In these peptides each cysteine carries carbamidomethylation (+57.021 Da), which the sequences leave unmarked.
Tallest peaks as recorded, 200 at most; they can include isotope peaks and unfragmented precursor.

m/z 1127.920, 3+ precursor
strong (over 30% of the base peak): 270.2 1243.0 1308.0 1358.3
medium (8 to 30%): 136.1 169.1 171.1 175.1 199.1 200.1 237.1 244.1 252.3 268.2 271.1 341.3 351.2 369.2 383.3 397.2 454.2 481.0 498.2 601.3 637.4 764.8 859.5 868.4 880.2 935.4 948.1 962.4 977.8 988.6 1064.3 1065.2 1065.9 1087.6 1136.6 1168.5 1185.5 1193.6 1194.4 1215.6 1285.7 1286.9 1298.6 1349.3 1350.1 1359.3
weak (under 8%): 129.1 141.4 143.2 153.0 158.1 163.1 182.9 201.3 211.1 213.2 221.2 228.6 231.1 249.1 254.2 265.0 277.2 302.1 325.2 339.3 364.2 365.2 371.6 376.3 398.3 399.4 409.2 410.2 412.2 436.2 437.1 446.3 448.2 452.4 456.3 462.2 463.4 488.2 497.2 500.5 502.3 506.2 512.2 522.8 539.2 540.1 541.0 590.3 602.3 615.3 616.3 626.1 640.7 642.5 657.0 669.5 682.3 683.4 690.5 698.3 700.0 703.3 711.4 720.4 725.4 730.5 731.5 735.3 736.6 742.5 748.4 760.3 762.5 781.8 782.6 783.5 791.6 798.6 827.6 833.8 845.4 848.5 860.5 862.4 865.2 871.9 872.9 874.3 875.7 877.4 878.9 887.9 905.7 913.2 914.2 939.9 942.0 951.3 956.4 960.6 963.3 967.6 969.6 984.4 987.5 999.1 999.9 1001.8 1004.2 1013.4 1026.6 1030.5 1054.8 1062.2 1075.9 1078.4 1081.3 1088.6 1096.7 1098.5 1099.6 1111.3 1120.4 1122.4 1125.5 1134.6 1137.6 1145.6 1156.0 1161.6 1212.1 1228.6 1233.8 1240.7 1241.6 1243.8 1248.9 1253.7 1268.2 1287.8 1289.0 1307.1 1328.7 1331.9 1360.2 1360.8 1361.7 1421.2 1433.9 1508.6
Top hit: TPAVEGLTEVEEEELRAELAKVEEEIVTLR
Probability correct: 99%
Matched intensity: 24% | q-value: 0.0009 | Taxon: Rattus norvegicus | Precursor neutral mass: 3380.738 Da
Peak annotations: 270.2 [b(3)+ or y(2)-H2O+] | 1243.0 [y(21)++] | 199.1 [b(2)+] | 341.3 [a(4)+] | 1193.6 [y(20)++] | 1064.3 [y(18)++] | 369.2 [b(4)+] | 935.4 [y(16)++] | 351.2 [b(4)-H2O+] | 601.3 [y(5)+] | 171.1 [a(2)+] | 175.1 [y(1)+] | 498.2 [b(5)+] | 859.5 [y(7)+] | 1215.6 [y(10)+] | 962.4 [y(25)+++] | 988.6 [y(8)+] | 1087.6 [y(9)+] | 730.5 [y(6)+] | 488.2 [y(4)+] | 860.5 [y(7)+ isotope] | 602.3 [y(5)+ isotope]

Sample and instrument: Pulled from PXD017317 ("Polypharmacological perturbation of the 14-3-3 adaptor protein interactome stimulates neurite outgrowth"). The sample is from Rattus norvegicus. Protein digestion was performed with trypsin. Acquisition was done on Orbitrap Fusion. Low-resolution MS/MS; allow 0.5 m/z on fragment masses.